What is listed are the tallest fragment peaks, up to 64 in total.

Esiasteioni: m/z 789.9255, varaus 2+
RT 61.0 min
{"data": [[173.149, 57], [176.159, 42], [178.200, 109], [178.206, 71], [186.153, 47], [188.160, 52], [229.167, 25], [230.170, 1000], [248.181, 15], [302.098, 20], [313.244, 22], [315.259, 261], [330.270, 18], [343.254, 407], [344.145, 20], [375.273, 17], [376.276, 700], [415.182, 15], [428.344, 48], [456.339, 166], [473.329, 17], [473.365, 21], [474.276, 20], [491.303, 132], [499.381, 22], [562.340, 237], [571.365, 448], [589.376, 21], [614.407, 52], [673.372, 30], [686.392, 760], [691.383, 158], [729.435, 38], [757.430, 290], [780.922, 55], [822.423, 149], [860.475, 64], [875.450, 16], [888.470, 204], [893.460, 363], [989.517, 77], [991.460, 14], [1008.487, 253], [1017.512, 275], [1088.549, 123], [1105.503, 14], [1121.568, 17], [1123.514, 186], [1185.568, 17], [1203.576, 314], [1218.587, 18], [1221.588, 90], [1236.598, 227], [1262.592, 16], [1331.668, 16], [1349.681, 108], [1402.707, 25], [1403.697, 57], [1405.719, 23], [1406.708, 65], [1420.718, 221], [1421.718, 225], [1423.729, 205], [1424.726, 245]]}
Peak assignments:
cleaved tag 230.170
int. DDA 302.098
a1+ 315.259
b1+ 343.254
int. LDD 344.145
y1+ 376.276
int. LDDA 415.182
a2+ 428.344
b2+ 456.339
y2-NH3+ 474.276
y2+ 491.303
y3+ 562.340
b3+ 571.365
y4-H2O+ 673.372
b4+ 686.392
y4+ 691.383
a5+ 729.435
b5+ 757.430
precursor-H2O++ 780.922
y5+ 822.423
a6+ 860.475
y6-H2O+ 875.450
b6+ 888.470
y6+ 893.460
a7+ 989.517
y7-NH3+ 991.460
y7+ 1008.487
b7+ 1017.512
b8+ 1088.549
y8-H2O+ 1105.503
y8+ 1123.514
b9-H2O+ 1185.568
b9+ 1203.576
y9-H2O+ 1218.587
y9+ 1236.598
Peptide: [+229.1629]-LLDDAMEADK[+229.1629]
Conf.: secure
Monoisotopic mass: 1577.8377 Da; Backbone bonds with an ion: 9 of 9; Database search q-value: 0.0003; Protein's organism: Mus musculus; Neutral mass: 1577.836 Da

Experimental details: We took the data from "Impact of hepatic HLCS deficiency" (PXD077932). Material from Mus musculus was analysed. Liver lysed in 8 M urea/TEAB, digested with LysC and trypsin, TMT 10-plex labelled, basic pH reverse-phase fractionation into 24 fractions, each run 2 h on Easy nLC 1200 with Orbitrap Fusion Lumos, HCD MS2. The sample: run type: fraction series; material: liver; genotype: Hlcs floxed; time: 24 h fasted; tmt mix: eGFP-injected control and iCre-injected Hlcs liver knockout; fraction: 15. Digestion: trypsin. Fragmentation was carried out by HCD, with Orbitrap Fusion Lumos as the instrument.